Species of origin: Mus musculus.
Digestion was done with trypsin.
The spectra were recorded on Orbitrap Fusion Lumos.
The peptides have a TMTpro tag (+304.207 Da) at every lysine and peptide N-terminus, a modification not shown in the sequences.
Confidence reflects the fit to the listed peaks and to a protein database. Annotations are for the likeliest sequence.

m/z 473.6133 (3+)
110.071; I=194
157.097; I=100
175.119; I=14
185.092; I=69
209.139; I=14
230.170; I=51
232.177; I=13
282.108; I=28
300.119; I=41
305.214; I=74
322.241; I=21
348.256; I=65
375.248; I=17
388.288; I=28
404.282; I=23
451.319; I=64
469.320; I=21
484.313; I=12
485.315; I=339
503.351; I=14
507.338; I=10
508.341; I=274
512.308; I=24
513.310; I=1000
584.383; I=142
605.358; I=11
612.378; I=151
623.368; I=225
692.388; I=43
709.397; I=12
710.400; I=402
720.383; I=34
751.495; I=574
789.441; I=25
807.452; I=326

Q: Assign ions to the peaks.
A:
- 513.310: b2
- 710.400: y4
- 485.315: a2
- 807.452: y5
- 508.341: y2
- 623.368: y3
- 110.071: H immonium
- 612.378: b3
- 584.383: a3
- 157.097: internal-PS-CO
- 305.214: intact tag
- 185.092: internal-PS
- 348.256: a1
- 451.319: y1
- 692.388: y4-H2O
- 300.119: internal-PSD
- 282.108: internal-PSD-H2O
- 789.441: y5-H2O
- 605.358: y3-H2O

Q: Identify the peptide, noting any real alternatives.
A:
1. AHVPSDGK - confident

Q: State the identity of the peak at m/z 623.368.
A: You are looking at y3 at m/z 623.368, which corresponds to the last 3 residues (DGK), charge 1+.